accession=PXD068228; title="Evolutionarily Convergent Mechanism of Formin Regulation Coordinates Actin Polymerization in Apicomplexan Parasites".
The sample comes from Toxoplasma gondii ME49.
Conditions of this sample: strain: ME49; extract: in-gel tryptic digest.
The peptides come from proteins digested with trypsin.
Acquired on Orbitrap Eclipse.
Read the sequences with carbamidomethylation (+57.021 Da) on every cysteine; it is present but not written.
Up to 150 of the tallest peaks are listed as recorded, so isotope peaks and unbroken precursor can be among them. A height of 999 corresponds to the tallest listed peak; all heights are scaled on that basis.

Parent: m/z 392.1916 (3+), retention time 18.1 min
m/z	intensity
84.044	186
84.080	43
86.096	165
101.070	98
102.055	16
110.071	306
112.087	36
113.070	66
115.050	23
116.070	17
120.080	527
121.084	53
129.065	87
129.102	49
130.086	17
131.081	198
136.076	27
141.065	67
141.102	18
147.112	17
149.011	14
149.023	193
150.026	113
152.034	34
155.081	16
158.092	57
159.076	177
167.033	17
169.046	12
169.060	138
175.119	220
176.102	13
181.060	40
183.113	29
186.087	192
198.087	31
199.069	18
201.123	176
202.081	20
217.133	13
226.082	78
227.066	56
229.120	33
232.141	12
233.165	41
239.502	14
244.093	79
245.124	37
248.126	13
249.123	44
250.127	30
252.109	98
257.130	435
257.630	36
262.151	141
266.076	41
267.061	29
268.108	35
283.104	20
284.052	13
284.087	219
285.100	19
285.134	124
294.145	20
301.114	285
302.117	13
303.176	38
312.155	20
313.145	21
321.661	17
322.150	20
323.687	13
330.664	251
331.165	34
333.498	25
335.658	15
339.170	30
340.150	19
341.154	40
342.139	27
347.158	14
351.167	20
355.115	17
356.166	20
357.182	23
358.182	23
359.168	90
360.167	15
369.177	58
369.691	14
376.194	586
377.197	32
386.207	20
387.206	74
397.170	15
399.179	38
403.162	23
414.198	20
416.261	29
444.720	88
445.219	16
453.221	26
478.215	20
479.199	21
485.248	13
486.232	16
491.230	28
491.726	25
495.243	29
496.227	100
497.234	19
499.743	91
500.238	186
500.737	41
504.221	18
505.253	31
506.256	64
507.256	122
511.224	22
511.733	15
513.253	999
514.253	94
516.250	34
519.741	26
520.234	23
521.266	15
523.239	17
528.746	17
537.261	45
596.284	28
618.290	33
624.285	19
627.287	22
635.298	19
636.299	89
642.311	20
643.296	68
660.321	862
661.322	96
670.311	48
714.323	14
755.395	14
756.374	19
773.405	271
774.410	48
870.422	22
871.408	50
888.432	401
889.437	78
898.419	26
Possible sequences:
  TGQDLFHNSR [99%]
Mods: none; Formula: C49H75N17O17; Mass error: +0.2 ppm; Share of listed intensity explained: 74%; Backbone bonds with an ion: 9 of 9; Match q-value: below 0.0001; Protein's organism: Toxoplasma gondii
Peak identities: imm Q-NH3 (84.044); imm L/I (86.096); imm Q (101.070); imm H (110.071); imm R-NH3 (112.087); imm F (120.080); imm F isotope (121.084); a2 (131.081); b2-H2O (141.065); y1-NH3 (158.092); b2 (159.076); y1 (175.119); int. GQ (186.087); int. DL-CO (201.123); int. NS (202.081); int. DL (229.120); int. QD (244.093); y2-NH3 (245.124); y4-H2O++ (248.126); int. HN (252.109); y4++ (257.130); y4++ isotope (257.630); y2 (262.151); int. FH (285.134); int. GQD (301.114); int. GQD isotope (302.117); y5-H2O++ (321.661); y5-NH3++ (322.150); y5++ (330.664); y5++ isotope (331.165); y3-H2O (358.182); y3-NH3 (359.168); y3 (376.194); y3 isotope (377.197); y6++ (387.206); int. FHN (399.179); int. GQDL (414.198); y7++ (444.720); y7++ isotope (445.219); b9-H2O++ (491.726); y4-H2O (495.243); y4-NH3 (496.227); y4-NH3 isotope (497.234); y8-H2O++ (499.743); y8-NH3++ (500.238); y8-NH3++ isotope (500.737); y4 (513.253); y4 isotope (514.253); y9-NH3++ (528.746); y9++ (537.261); y5-H2O (642.311); y5-NH3 (643.296); y5 (660.321); y5 isotope (661.322); y6-H2O (755.395); y6-NH3 (756.374); y6 (773.405); y6 isotope (774.410); y7-H2O (870.422); y7-NH3 (871.408); y7 (888.432); y7 isotope (889.437)